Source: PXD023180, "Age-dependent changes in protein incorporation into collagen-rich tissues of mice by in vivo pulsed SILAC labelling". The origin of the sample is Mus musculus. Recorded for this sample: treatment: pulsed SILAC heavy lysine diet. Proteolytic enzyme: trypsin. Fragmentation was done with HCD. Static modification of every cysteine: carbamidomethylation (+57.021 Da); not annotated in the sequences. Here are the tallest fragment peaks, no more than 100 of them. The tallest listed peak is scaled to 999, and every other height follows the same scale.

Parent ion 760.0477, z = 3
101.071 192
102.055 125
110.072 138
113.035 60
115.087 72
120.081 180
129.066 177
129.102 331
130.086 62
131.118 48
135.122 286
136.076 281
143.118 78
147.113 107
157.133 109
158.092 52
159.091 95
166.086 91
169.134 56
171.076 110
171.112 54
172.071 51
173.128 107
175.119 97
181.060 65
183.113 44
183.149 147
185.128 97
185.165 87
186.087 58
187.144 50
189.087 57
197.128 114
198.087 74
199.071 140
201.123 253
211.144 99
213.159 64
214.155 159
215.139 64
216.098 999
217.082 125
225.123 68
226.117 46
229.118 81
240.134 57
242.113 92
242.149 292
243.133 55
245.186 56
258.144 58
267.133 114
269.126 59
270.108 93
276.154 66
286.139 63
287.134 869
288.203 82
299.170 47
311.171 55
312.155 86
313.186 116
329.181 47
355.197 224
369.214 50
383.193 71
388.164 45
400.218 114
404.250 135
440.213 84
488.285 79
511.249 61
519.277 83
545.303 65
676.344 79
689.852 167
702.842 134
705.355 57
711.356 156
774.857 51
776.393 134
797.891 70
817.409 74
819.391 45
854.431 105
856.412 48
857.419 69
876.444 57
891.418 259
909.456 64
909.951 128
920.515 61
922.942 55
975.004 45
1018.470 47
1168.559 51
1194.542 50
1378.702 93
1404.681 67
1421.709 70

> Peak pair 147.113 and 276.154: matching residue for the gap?
The difference is 129.041, which corresponds to glutamate (E), residue mass 129.043.

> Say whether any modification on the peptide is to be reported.
Yes, it carries citrullination on R12.

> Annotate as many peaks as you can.
147.11 (y1 +K); 276.15 (y2 +E); 404.25 (y3 +K); 519.28 (y4 +D); 705.36 (y5 +W); 776.39 (y6 +A); 891.42 (y7 +D); 1421.71 (y11); 711.36 (y11(2+)); 819.39 (y13(2+) +SE); 216.10 (b2 +TN); 287.13 (b3 +A); 400.22 (b4 +L); 129.10 (y1-H2O); 130.09 (y1-NH3); 258.14 (y2-H2O); 1194.54 (y9-NH3); 1404.68 (y11-NH3); 702.84 (y11-NH3(2+)); 198.09 (b2-H2O); 199.07 (b2-NH3); 269.13 (b3-H2O); 270.11 (b3-NH3); 383.19 (b4-NH3); 511.25 (b5-NH3); 299.17 (int(NAL)); 311.17 (int(QIS-H2O)); 313.19 (int(ALQ)); 329.18 (int(QIS)); 101.07 (Q immonium); 102.06 (E immonium); 136.08 (Y immonium); 159.09 (W immonium)

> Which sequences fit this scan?
TNALQISEPLYR[Deamidated]DAWDKEK - 90%